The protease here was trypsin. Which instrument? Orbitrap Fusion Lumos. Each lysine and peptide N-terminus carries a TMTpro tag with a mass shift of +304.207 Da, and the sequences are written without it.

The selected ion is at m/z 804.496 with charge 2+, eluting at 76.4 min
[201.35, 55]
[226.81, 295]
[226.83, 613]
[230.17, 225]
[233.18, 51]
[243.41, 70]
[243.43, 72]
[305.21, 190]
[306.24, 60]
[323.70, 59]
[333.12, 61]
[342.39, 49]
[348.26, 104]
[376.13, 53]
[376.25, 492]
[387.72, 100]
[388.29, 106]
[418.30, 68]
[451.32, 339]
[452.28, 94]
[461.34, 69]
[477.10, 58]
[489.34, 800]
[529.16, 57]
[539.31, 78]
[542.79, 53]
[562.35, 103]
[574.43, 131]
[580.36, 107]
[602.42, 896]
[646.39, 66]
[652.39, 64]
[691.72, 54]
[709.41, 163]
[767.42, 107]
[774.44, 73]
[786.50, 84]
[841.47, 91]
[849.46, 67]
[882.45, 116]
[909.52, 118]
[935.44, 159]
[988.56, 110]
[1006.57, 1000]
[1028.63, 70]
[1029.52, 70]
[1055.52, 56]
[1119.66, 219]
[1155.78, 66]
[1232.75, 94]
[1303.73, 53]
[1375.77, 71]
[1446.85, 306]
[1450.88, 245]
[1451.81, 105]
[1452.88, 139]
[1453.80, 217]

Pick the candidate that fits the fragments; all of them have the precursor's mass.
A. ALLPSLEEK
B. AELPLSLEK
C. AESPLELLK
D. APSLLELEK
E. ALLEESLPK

ALLPSLEEK, choice A. b and y ions matched in the spectrum: 12 for A, 5 for B, 3 for C, 6 for D and 7 for E.

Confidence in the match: secure
Peak labels:
m/z 305.21: whole tag
m/z 348.26: a1
m/z 376.25: b1
m/z 451.32: y1
m/z 461.34: a2
m/z 489.34: b2
m/z 562.35: y2-H2O
m/z 574.43: a3
m/z 580.36: y2
m/z 602.42: b3
m/z 709.41: y3
m/z 786.50: b5
m/z 909.52: y5
m/z 988.56: y6-H2O
m/z 1006.57: y6
m/z 1028.63: b7
m/z 1119.66: y7
m/z 1232.75: y8
Probably co-isolated: FSIDDFQK [z=2] - b2 539.31, b4 767.42, y4 841.47, b5 882.45, b6 1029.52